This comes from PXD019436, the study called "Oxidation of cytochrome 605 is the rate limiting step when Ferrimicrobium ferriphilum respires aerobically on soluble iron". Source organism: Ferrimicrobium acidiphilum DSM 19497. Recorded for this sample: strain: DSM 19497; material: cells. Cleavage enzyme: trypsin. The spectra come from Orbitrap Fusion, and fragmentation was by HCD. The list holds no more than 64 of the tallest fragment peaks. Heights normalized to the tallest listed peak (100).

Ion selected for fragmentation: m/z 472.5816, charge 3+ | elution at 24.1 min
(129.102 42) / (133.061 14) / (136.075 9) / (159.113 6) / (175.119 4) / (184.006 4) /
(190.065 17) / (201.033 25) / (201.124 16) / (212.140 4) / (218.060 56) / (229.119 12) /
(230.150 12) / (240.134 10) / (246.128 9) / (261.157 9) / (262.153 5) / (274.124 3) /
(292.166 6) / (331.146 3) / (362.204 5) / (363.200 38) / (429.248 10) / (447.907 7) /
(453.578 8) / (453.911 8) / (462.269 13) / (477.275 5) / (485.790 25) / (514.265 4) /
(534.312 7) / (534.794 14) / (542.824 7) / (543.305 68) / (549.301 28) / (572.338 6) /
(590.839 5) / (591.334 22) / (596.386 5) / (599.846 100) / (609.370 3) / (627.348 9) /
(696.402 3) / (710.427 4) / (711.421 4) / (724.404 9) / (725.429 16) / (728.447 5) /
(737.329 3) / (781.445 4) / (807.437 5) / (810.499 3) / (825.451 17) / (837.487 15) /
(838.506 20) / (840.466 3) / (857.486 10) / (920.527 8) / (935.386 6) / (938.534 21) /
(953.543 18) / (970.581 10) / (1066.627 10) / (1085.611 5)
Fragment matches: y1 +N (133.061), y2 +K (261.157), y3 +T (362.204), y5 +PI (572.338), y6 +R (728.447), y7 +E (857.486), y7(2+) (429.248), y8 +I (970.581), y8(2+) (485.790), y9 +D (1085.611), y9(2+) (543.305), y10(2+) +L (599.846), y11(3+) +C[Carbamidomethyl] (453.578), b2 +GC[Carbamidomethyl] (218.060), b3 +L (331.146), y6-18 (710.427), y6-17 (711.421), y7-17 (840.466), y8-17 (953.543), y8-17(2+) (477.275), y9-17(2+) (534.794), y10-18(2+) (590.839), y10-17(2+) (591.334), a2 (190.065), LD-28 internal (201.124), TK-18 internal (212.140), LD internal (229.119), TK internal (230.150), C[Carbamidomethyl]L-28 internal (246.128), C[Carbamidomethyl]L internal (274.124), DIER internal (514.265), y11(3+) M+1 (453.911)
Candidate peptides:
  GC[Carbamidomethyl]LDIERPITKN - 99%
Modifications: carbamidomethylation on C2 | Molecular formula: C59H102N18O20S | Monoisotopic mass: 1414.7238 Da | Mass error: -0.6 ppm | Share of listed intensity explained: 57% | Backbone bonds with an ion: 10 of 11 | Protein: Phage tail sheath protein (FEAC_28460, A0A0D8FR14) | Location: 367-378 | Taxon: Ferrimicrobium acidiphilum | Observed mass: 1414.723 Da | Residues whose order the peaks leave open: P8-I9